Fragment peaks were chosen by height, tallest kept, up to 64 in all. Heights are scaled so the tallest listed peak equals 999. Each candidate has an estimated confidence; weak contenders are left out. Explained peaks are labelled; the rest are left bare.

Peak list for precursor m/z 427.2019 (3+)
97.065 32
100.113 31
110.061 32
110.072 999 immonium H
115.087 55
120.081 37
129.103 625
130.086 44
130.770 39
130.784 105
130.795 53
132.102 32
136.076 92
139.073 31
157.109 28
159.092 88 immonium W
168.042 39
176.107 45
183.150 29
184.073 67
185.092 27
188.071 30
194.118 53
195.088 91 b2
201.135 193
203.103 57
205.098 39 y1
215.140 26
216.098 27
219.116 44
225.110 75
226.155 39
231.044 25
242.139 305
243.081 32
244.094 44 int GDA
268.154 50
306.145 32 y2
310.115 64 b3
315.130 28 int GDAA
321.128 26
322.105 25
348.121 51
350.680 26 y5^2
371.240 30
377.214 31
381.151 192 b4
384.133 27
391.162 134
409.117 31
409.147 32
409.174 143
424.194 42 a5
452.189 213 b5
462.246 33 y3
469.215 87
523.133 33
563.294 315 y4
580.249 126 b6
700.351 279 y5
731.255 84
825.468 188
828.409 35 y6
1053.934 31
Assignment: HGDAAQHTRTW
P(correct): 0.99
Calculated mass: 1278.5854 Da
Bonds covered: 9 of 10
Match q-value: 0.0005
Protein's organism: Homo sapiens
Residues whose order the peaks leave open: H1-G2

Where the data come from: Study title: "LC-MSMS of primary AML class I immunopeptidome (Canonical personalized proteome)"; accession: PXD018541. Species of origin: Homo sapiens. Sample details: material: leukemic blasts; clinical group: acute myeloid leukemia; extract: MHC class I peptides. Enzyme field: none; sample not digested. Run on Q Exactive HF.